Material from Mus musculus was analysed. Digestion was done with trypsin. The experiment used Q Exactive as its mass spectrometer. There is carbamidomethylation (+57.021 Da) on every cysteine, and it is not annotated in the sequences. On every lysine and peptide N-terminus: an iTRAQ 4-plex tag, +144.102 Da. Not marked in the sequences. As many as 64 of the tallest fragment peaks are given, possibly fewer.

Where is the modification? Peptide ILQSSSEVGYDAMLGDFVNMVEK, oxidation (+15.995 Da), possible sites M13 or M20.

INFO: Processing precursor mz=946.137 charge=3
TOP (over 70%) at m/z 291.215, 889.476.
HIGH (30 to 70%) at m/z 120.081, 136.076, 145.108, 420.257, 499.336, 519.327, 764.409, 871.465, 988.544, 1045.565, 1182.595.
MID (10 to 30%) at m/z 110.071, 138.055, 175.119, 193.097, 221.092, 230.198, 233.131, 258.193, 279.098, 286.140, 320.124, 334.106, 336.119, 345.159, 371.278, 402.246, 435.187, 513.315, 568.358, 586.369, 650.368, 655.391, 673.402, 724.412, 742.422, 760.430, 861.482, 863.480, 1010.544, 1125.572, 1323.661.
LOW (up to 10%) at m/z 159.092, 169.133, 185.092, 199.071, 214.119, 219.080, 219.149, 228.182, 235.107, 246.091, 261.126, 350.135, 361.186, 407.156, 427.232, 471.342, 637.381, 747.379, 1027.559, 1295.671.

Assigned site M13: ILQSSSEVGYDAM(ox)LGDFVNMVEK. y5 at 764.409, y6 at 863.480 and y9 at 1182.595 will fit M13 but will not fit M20.

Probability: 0.99
Peaks accounted for:
m/z 291.215: y1
m/z 889.476: b7
m/z 420.257: y2
m/z 136.076: Y immonium
m/z 764.409: y5
m/z 499.336: b3
m/z 871.465: b7-18
m/z 519.327: y3
m/z 988.544: b8
m/z 1045.565: b9
m/z 120.081: F immonium
m/z 1182.595: y9
m/z 145.108: cleaved tag
m/z 742.422: b6-18
m/z 863.480: y6
m/z 402.246: y2-18
m/z 586.369: b4
m/z 650.368: y4
m/z 336.119: int GYD
m/z 193.097: int GY-28
m/z 655.391: b5-18
m/z 258.193: b1
m/z 673.402: b5
m/z 371.278: b2
m/z 760.430: b6
m/z 1010.544: y7
m/z 568.358: b4-18
m/z 221.092: int GY
m/z 334.106: int DAM(ox)
m/z 279.098: int YD
m/z 861.482: a7
m/z 233.131: int M(ox)L-28
m/z 435.187: int VGYD
m/z 230.198: a1
m/z 286.140: int EVG
m/z 345.159: int VNM
m/z 1323.661: b11
m/z 320.124: int GDF
m/z 1125.572: y8
m/z 1295.671: y10
m/z 471.342: a3
m/z 361.186: int FVN
m/z 747.379: y5-17
m/z 246.091: int NM
m/z 219.080: int AM(ox)
m/z 407.156: int GYDA
m/z 261.126: int M(ox)L
m/z 1027.559: b9-18
m/z 350.135: int YDA
m/z 214.119: int VN